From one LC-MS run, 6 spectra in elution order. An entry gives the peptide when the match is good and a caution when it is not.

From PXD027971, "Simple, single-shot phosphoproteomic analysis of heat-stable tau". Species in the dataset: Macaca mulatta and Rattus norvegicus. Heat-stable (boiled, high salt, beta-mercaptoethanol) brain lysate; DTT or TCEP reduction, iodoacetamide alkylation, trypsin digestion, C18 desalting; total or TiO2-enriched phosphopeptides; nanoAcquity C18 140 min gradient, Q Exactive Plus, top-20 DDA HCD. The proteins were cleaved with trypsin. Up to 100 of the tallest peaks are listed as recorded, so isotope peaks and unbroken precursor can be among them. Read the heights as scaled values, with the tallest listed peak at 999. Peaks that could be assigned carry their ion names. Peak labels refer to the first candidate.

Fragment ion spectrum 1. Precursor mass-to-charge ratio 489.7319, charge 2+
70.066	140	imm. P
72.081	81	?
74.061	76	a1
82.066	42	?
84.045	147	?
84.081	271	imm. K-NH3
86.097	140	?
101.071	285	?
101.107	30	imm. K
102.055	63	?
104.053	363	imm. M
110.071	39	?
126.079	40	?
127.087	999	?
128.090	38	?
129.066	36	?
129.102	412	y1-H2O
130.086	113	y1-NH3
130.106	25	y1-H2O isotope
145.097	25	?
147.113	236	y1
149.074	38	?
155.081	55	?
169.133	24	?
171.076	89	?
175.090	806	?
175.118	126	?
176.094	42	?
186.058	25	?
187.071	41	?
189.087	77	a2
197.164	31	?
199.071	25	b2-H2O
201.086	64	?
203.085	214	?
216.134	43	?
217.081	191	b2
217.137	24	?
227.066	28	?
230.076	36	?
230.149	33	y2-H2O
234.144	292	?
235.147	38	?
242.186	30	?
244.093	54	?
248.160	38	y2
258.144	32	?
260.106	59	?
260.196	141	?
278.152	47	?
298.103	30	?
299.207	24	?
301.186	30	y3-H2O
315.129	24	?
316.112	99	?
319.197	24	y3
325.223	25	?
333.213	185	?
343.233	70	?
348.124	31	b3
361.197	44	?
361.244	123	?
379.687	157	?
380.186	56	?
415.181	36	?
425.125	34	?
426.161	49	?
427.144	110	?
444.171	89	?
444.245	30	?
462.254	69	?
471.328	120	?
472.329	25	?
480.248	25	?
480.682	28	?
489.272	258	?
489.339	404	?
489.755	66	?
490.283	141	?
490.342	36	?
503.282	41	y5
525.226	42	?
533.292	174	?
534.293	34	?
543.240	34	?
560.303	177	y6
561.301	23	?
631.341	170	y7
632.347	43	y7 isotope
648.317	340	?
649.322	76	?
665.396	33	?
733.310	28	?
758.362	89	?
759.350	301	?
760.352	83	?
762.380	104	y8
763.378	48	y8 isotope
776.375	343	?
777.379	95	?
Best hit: TDMAGPSATK
Confidence: 98%
Calculated monoisotopic mass: 977.4488 Da | Observed mass: 977.449 Da
Another precursor seems to contribute: AMQDAEVSK (2+, m/z 489.73): 203.085 b2; 234.144 y2; 333.213 y3; 462.254 y4; 533.292 y5; 648.317 y6; 776.375 y7

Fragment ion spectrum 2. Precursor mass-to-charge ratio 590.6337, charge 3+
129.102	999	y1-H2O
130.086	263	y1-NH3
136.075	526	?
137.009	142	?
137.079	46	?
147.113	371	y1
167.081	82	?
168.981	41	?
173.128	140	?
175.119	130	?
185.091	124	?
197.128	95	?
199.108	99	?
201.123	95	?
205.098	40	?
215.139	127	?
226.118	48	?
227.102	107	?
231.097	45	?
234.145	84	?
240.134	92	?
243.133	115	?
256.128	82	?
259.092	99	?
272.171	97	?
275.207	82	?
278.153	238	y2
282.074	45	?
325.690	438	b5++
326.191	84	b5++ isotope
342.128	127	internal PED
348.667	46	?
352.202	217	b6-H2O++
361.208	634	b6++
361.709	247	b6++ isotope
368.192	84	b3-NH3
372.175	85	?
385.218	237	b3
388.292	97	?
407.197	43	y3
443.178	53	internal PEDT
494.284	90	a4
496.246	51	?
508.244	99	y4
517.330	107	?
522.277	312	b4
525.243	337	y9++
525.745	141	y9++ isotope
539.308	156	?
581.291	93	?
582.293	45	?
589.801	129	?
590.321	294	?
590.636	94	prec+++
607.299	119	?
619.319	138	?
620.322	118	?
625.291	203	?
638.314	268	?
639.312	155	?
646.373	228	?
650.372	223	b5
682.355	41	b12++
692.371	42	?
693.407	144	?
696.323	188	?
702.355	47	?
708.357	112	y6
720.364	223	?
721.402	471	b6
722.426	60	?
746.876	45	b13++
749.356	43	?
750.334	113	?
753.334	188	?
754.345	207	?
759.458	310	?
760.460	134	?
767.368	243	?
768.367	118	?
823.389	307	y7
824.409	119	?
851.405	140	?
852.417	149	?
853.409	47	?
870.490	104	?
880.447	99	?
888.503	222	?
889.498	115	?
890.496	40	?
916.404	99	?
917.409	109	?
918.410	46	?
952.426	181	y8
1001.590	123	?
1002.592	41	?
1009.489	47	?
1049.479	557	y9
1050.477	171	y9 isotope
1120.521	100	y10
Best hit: RVEHKAPEDTVTEMK
Confidence: 99%
Calculated monoisotopic mass: 1768.8778 Da | Observed mass: 1768.879 Da

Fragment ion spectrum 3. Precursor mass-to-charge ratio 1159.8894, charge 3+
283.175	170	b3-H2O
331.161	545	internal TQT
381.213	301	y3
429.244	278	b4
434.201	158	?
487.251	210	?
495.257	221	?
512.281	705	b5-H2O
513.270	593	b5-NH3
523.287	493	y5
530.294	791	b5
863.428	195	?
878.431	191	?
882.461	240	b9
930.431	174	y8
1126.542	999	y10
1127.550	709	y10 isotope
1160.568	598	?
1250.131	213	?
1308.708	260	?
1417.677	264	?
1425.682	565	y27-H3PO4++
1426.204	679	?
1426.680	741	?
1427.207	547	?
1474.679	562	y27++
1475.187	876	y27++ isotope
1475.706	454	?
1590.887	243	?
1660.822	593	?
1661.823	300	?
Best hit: AKTQTPPASPAPQPTEERLPSS(+79.97)PVYEDAASFK
Confidence: 45%
Close rivals: AKTQTPPASPAPQPTEERLPS(+79.97)SPVYEDAASFK (10%)
Observed mass: 3476.646 Da

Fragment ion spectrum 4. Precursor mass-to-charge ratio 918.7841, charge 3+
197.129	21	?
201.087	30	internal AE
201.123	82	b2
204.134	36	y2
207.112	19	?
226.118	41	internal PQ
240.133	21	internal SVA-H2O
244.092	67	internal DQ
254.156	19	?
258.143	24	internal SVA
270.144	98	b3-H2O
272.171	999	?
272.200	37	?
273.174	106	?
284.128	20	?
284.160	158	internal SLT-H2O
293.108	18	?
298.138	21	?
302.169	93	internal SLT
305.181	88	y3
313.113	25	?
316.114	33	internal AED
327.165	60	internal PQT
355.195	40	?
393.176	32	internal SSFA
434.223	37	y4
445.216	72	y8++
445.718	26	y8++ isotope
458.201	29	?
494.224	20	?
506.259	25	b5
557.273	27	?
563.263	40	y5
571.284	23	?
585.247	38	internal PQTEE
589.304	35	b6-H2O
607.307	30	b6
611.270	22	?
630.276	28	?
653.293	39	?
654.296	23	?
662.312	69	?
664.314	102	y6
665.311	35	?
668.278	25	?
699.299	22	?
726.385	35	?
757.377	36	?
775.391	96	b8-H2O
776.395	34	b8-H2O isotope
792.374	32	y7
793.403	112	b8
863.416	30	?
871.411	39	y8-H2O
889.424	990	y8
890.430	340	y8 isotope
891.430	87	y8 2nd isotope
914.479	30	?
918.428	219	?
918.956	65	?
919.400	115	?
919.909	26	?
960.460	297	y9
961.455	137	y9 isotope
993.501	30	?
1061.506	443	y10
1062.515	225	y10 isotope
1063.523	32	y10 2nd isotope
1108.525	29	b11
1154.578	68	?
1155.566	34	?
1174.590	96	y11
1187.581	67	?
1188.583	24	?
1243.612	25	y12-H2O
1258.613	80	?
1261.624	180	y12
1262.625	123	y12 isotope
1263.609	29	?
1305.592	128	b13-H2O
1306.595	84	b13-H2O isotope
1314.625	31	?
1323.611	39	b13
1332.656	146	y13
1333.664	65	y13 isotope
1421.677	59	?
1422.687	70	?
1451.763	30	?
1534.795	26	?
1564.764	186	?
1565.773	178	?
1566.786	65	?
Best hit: LSSFATSVAEDQSVASLTAPQTEETGK
Confidence: 99%
Calculated monoisotopic mass: 2753.3243 Da | Observed mass: 2753.330 Da

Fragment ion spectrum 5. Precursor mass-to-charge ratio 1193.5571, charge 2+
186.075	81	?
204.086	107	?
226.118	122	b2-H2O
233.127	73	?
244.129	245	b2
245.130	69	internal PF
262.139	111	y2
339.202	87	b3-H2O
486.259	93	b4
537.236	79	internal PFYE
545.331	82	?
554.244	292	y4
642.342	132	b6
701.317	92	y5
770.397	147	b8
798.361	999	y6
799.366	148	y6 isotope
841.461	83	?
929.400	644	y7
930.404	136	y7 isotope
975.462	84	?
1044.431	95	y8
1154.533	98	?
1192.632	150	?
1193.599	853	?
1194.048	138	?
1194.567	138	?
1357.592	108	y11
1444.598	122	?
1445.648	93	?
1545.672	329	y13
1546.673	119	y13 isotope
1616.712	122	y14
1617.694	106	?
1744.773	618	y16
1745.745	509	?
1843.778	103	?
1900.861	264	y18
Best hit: DKIEGVGAATSAELDMPFYEDK
Confidence: 99%
Calculated monoisotopic mass: 2385.1046 Da | Observed mass: 2385.100 Da

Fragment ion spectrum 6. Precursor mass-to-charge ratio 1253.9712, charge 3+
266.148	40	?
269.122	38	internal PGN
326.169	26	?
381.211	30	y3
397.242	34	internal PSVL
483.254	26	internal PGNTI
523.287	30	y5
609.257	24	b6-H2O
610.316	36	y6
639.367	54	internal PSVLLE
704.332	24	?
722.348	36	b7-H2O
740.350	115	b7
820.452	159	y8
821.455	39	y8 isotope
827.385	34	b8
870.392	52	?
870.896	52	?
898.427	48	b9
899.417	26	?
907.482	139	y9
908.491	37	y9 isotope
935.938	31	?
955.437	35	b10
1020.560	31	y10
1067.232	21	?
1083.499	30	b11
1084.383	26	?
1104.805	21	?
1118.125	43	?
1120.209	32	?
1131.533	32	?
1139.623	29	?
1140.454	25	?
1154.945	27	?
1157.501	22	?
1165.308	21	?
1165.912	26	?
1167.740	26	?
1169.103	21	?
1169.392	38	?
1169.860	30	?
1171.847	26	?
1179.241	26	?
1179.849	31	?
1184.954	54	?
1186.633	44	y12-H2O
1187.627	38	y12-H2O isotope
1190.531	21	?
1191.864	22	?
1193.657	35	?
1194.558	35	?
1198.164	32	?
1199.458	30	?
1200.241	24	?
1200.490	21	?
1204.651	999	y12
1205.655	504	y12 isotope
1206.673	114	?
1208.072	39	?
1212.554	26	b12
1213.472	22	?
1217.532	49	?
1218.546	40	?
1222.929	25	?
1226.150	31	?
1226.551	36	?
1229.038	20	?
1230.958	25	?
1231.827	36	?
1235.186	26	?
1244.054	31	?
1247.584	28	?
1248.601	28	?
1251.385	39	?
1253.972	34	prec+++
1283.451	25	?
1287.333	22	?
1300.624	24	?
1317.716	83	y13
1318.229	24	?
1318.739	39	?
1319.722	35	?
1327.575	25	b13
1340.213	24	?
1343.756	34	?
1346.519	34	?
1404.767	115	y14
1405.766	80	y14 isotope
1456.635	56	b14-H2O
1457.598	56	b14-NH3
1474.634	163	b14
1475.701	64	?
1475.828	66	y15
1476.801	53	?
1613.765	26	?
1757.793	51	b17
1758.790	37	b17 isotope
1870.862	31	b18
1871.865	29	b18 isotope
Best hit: EQPGNTISAGQEDFPSVLLETAASLPSLSPLSAASFK
Confidence: 99%
Calculated monoisotopic mass: 3758.8891 Da | Observed mass: 3758.892 Da